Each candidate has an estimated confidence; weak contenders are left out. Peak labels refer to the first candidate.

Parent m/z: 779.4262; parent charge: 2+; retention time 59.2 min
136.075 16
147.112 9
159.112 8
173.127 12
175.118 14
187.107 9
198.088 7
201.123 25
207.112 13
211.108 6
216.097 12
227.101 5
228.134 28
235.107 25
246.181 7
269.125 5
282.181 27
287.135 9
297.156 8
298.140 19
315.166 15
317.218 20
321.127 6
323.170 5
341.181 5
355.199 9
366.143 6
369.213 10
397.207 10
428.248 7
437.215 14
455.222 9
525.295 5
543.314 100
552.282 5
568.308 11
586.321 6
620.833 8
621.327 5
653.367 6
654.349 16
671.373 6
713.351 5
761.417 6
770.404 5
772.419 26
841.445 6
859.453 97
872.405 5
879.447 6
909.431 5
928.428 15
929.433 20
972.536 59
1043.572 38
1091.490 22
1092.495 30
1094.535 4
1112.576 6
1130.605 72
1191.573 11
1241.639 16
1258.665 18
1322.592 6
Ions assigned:
147.112 → y1
246.181 → y2
317.218 → y3
543.314 → y5
671.373 → y6
772.419 → y7
859.453 → y8
972.536 → y9
1043.572 → y10
1130.605 → y11
1258.665 → y12
201.123 → b2
428.248 → b4
586.321 → b6
1241.639 → b12
653.367 → y6-H2O
654.349 → y6-NH3
841.445 → y8-H2O
620.833 → y12-H2O 2+
621.327 → y12-NH3 2+
282.181 → b3-H2O
568.308 → b6-H2O
173.127 → a2
159.112 → int. SV-CO
187.107 → int. SV
198.088 → int. QS-H2O
216.097 → int. QS
227.101 → int. PE
228.134 → int. VQ
269.125 → int. QSA-H2O
287.135 → int. QSA
297.156 → int. SVQ-H2O
298.140 → int. PEA
315.166 → int. SVQ
397.207 → int. PEAV
Proposed sequence: LSVQSAISTQPEAVK, probability 99%
Monoisotopic mass: 1556.8410 Da; Cleavages seen: 12 of 14; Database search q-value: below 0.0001; Measured neutral mass: 1556.838 Da

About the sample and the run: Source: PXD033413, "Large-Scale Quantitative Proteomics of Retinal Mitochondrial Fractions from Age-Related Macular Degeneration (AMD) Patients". The sample material stems from Homo sapiens. Experimental condition: material: retinal pigment epithelium, organelle-enriched fraction; clinical group: no AMD (Minnesota Grading System stage 1). Proteins were proteolysed with trypsin. Mass spectrometer used: Orbitrap Fusion Lumos.